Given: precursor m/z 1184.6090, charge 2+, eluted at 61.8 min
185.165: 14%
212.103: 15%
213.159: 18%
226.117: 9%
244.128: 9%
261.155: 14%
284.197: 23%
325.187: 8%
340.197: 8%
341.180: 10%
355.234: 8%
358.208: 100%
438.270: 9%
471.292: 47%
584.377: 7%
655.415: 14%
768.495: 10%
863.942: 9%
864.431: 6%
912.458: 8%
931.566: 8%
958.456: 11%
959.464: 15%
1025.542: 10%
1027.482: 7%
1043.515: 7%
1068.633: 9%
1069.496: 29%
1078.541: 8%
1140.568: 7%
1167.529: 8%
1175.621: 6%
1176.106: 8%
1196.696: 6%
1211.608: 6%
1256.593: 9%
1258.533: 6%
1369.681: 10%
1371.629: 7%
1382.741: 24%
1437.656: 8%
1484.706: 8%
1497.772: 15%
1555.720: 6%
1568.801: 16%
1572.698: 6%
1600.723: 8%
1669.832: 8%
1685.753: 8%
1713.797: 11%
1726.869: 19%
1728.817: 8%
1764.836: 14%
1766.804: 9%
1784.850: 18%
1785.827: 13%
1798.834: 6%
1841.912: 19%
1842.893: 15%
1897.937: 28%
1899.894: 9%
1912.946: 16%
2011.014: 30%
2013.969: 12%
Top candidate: IVAATADGTADGEQHYLAILPNK
Estimated confidence: 99%
Modifications: none
Formula: C104H166N28O35
Precursor mass error: -1.5 ppm
Intensity explained: 73%
Bond coverage: 20 of 22
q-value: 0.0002
Explained peaks: y3 = 358.208, y4 = 471.292, b20 = 2011.014, b19 = 1897.937, y12 = 1382.741, b3 = 284.197, y16 = 1726.869, y17 = 1841.912, b2 = 213.159, b18 = 1784.850, y14 = 1568.801, y18 = 1912.946, y13 = 1497.772, int. PN = 212.103, y6 = 655.415, y2 = 261.155, a2 = 185.165, y19 = 2013.969, b17 = 1713.797, y3-NH3 = 341.180, y7 = 768.495, y16 2+ = 863.942, b18-H2O = 1766.804, b5-H2O = 438.270, y2-NH3 = 244.128, y9 = 1068.633, b4 = 355.234, b16 = 1600.723, int. LPN = 325.187, b15 = 1437.656, y21 2+ = 1078.541, y8 = 931.566, y3-H2O = 340.197, precursor-NH3 2+ = 1176.106, y15 = 1669.832, y17-H2O 2+ = 912.458, y5 = 584.377, b12 = 1043.515, precursor-H2O 2+ = 1175.621, y10 = 1196.696

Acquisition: Taxonomy: Segatella baroniae B14. The proteins were cleaved with trypsin. MS2 spectra: HCD, acquired on Q Exactive HF.